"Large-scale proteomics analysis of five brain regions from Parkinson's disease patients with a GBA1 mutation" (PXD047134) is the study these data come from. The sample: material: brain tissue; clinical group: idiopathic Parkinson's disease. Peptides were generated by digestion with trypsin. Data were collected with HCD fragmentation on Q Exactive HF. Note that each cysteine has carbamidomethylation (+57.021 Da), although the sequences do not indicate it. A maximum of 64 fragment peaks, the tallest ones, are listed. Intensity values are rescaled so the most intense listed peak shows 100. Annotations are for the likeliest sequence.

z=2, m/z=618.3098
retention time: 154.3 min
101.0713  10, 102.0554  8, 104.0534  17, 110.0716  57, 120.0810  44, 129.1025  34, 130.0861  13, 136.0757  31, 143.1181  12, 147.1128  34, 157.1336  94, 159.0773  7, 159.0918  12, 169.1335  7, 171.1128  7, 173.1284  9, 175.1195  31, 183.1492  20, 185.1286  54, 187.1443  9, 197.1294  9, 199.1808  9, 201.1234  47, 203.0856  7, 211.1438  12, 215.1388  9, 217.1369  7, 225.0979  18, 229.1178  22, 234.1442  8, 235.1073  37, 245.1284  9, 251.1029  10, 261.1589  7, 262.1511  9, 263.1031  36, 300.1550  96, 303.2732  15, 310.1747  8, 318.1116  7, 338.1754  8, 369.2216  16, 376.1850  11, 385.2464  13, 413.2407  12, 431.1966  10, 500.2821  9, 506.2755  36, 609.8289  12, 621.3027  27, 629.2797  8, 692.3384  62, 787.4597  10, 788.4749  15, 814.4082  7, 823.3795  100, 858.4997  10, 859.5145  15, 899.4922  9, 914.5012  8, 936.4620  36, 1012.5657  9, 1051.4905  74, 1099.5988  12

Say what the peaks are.
104.0534 = M immonium, 157.1336 = a2+, 173.1284 = int LS-CO, 175.1195 = y1+, 185.1286 = b2+, 201.1234 = int LS, 203.0856 = int MA, 229.1178 = int LD, 262.1511 = y2+, 300.1550 = b3+, 318.1116 = int MAD, 385.2464 = a4+, 413.2407 = b4+, 431.1966 = int DIMA, 506.2755 = y4+, 621.3027 = y5+, 692.3384 = y6+, 823.3795 = y7+, 936.4620 = y8+, 1051.4905 = y9+

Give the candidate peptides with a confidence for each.
ALDIMADMLSR 99%

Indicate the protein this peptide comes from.
Cullin-associated NEDD8-dissociated protein 1 (CAND1, Q86VP6), residues 154 to 164.

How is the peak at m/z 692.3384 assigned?
The ion observed at m/z 692.3384 is y6+. It represents the last 6 residues (ADMLSR), charge 1+.